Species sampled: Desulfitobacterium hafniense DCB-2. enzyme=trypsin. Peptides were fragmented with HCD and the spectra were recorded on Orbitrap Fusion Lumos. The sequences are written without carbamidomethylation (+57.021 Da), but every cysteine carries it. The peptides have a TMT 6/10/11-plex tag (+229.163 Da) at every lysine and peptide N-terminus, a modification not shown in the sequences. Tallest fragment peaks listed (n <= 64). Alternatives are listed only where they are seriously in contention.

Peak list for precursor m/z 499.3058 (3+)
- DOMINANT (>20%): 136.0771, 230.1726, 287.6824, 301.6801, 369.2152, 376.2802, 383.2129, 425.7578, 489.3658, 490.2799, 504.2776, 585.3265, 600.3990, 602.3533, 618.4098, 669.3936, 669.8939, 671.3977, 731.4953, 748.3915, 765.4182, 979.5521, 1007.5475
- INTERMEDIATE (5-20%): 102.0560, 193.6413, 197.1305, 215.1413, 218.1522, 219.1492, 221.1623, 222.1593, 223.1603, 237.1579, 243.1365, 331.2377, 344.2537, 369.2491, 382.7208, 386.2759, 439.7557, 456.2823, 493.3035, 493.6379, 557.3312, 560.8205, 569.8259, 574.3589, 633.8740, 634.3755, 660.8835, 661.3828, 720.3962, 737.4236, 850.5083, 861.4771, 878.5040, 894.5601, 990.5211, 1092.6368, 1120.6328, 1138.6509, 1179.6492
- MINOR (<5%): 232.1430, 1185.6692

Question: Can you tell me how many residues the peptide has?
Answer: 8 residues in total.

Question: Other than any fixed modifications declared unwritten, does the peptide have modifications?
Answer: No modification to report.

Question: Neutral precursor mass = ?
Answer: 1494.896 Da, obtained as 3 × (m/z − 1.00728).

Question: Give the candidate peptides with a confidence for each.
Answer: RSEYLELK
Est. probability: 0.99
Other contenders: none

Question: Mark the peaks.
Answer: imm E (102.0560); imm Y (136.0771); b1++ (193.6413); internal-LE-CO (215.1413); intact tag (230.1726); b2++ (237.1579); internal-LE (243.1365); b3++ (301.6801); y1 (376.2802); b4++ (383.2129); b1 (386.2759); b5++ (439.7557); b2-NH3 (456.2823); y2 (489.3658); parent-H2O+++ (493.3035); parent-H2O+++ isotope (493.6379); b6++ (504.2776); b7++ (560.8205); a3 (574.3589); b3-NH3 (585.3265); y3-H2O (600.3990); b3 (602.3533); y3 (618.4098); y4 (731.4953); a4 (737.4236); b4-NH3 (748.3915); b4 (765.4182); a5 (850.5083); b5-NH3 (861.4771); b5 (878.5040); y5 (894.5601); a6 (979.5521); b6-NH3 (990.5211); b6 (1007.5475); y7-H2O (1092.6368); b7 (1120.6328)